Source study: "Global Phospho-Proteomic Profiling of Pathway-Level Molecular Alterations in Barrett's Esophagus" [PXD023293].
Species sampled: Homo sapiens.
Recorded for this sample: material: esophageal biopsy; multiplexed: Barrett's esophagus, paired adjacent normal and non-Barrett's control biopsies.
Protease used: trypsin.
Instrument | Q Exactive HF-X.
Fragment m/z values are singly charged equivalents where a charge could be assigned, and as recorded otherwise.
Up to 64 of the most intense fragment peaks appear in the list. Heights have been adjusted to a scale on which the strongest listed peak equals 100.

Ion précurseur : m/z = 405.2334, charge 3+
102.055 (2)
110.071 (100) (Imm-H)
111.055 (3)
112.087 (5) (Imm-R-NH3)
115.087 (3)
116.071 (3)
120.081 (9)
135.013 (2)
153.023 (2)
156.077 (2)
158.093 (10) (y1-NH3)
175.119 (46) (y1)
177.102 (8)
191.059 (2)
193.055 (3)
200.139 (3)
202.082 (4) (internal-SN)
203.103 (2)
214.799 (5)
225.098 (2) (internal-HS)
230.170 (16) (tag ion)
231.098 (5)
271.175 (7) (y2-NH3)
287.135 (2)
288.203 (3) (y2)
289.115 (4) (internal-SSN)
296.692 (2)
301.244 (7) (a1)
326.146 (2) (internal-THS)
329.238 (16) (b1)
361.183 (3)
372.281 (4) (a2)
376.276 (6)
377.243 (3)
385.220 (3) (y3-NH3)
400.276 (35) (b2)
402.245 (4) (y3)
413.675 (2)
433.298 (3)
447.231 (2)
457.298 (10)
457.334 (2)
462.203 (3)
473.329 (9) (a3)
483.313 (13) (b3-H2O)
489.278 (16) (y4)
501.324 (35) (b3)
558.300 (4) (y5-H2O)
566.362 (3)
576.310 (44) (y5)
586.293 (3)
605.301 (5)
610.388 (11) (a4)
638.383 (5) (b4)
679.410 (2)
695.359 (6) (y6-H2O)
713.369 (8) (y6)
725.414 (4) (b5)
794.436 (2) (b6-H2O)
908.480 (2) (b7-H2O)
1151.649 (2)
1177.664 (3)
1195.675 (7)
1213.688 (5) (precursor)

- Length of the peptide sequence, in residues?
  A total of 9 residues.

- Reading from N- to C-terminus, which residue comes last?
  That is arginine (R).

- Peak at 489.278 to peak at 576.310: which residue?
  Difference 87.032, in line with serine (S) (residue mass 87.032).

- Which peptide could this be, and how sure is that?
  #1 [TMT6plex]-VATHSSNIR, 0.99

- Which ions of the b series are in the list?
  b1, b2, b3, b4 and b5.

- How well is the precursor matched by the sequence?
  The error is +0.5 ppm relative to the theoretical m/z of 405.2332.